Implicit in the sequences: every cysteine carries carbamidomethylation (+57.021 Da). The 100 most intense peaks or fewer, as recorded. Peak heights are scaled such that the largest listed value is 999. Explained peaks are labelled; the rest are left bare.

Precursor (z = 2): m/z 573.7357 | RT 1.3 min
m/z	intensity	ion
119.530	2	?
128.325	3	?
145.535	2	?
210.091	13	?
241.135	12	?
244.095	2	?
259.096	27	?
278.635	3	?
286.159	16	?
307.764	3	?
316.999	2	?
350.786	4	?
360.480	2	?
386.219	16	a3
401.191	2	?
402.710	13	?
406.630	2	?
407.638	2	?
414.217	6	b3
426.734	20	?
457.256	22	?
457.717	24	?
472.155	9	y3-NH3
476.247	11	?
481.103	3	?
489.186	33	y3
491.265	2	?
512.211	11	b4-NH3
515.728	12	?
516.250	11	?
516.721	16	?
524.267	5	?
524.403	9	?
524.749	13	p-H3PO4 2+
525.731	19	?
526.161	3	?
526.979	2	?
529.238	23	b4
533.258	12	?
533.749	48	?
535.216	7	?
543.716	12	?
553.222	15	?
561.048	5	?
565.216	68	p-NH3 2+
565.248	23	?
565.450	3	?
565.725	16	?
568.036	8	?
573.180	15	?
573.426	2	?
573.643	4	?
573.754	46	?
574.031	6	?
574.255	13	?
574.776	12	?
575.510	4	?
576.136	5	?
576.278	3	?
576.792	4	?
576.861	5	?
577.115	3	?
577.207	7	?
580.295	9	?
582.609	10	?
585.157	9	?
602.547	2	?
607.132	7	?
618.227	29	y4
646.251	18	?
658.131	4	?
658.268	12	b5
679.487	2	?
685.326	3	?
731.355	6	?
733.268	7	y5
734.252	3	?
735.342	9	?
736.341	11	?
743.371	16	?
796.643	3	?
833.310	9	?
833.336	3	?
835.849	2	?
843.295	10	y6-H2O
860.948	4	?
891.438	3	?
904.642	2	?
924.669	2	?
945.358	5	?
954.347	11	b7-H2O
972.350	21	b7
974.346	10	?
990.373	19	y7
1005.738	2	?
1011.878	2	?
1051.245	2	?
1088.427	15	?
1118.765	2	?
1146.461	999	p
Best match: REQDEAY(ph)R
Conf.: 99%
Mods: phosphorylation on Y7; Error: +5.7 ppm; Taxon: Homo sapiens; Order taken from the database: E2-Q3, A6-Y7

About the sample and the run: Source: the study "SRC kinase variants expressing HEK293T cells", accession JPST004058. The specimen is from Homo sapiens. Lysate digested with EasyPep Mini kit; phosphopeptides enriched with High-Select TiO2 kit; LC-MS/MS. Experimental condition: strain: HEK293T; material: cell lysate; extract: TiO2 phosphopeptide enrichment. Proteolytic enzyme: trypsin.